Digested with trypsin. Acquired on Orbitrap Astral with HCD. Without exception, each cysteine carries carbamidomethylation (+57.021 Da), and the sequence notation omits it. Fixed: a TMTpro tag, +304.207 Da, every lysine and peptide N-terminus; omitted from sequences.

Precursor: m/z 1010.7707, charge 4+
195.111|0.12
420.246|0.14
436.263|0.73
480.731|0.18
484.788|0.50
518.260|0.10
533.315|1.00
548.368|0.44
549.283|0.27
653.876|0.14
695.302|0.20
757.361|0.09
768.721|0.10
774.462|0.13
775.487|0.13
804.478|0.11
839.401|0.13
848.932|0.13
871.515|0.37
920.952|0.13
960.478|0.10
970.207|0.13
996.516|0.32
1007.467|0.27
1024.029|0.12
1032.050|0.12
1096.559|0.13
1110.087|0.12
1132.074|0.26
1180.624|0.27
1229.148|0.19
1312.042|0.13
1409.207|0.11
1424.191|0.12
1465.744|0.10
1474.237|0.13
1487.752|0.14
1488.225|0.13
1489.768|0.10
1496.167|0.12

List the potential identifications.
1. DEPGEQVELKEEAEAPVEDGSQPPPPEPK | confident

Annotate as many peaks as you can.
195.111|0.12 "int(PP)"
420.246|0.14 "b1"
436.263|0.73 "y5^2"
480.731|0.18 "unknown"
484.788|0.50 "y6^2"
518.260|0.10 "int(PPPPE)"
533.315|1.00 "y7^2"
548.368|0.44 "y2"
549.283|0.27 "b2"
653.876|0.14 "unknown"
695.302|0.20 "unknown"
757.361|0.09 "unknown"
768.721|0.10 "unknown"
774.462|0.13 "y4"
775.487|0.13 "unknown"
804.478|0.11 "int(ELKE)"
839.401|0.13 "unknown"
848.932|0.13 "unknown"
871.515|0.37 "y5"
920.952|0.13 "unknown"
960.478|0.10 "unknown"
970.207|0.13 "unknown"
996.516|0.32 "b12^2"
1007.467|0.27 "unknown"
1024.029|0.12 "unknown"
1032.050|0.12 "b13^2"
1096.559|0.13 "b14^2"
1110.087|0.12 "unknown"
1132.074|0.26 "b15^2"
1180.624|0.27 "b16^2"
1229.148|0.19 "unknown"
1312.042|0.13 "unknown"
1409.207|0.11 "unknown"
1424.191|0.12 "b21^2"
1465.744|0.10 "unknown"
1474.237|0.13 "unknown"
1487.752|0.14 "unknown"
1488.225|0.13 "b22^2"
1489.768|0.10 "unknown"
1496.167|0.12 "unknown"

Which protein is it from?
Hypoxia up-regulated protein 1 (HYOU1, Q9Y4L1), residues 614 to 642.

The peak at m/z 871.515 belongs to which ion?
m/z: 871.515 | Ion: y5 | Description: the last 5 residues (PPEPK), charge 1+

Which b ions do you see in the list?
b1, b2, b12, b13, b14, b15, b16, b21 and b22.

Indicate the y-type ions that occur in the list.
y2, y4, y5, y6 and y7.